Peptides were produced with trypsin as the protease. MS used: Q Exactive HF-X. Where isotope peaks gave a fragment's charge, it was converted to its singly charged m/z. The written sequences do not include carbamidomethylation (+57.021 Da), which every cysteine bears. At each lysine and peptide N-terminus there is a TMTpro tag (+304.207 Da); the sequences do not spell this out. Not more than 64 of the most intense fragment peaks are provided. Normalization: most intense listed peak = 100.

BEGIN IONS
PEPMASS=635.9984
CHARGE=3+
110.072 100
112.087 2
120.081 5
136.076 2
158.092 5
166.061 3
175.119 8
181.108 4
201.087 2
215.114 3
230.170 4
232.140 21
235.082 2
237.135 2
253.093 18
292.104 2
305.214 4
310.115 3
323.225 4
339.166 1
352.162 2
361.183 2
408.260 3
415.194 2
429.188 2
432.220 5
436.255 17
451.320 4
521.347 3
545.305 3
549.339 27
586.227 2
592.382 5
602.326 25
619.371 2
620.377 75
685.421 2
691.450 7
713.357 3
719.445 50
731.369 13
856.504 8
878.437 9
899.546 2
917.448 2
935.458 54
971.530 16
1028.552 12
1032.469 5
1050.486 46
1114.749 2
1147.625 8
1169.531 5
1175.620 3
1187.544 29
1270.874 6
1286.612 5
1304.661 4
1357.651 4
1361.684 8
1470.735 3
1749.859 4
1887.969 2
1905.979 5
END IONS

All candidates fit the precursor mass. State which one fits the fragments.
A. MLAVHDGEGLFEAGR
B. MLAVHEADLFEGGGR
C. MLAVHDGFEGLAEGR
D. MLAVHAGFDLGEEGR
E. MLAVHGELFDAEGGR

Result: C, MLAVHDGFEGLAEGR.

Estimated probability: 99%
Peak assignments: y1 = 175.12, y2 = 232.14, y3 = 361.18, y4 = 432.22, y5 = 545.31, y6 = 602.33, y7 = 731.37, y8 = 878.44, y9 = 935.46, y10 = 1050.49, y11 = 1187.54, y12 = 1286.61, y13 = 1357.65, y14 = 1470.74, b1 = 436.26, b2 = 549.34, b3 = 620.38, b4 = 719.45, b5 = 856.50, b6 = 971.53, b7 = 1028.55, b8 = 1175.62, b9 = 1304.66, b10 = 1361.68, y1-NH3 = 158.09, y2-NH3 = 215.11, y4-NH3 = 415.19, y7-H2O = 713.36, y9-H2O = 917.45, y10-H2O = 1032.47, y11-H2O = 1169.53, a1 = 408.26, a2 = 521.35, a3 = 592.38, a4 = 691.45, a8 = 1147.63, p = 1905.98, int(AE) = 201.09, int(VH) = 237.14, int(HD) = 253.09, int(HDG) = 310.12, int(VHD) = 352.16, immonium H = 110.07, immonium R-NH3 = 112.09, immonium F = 120.08, intact tag = 305.21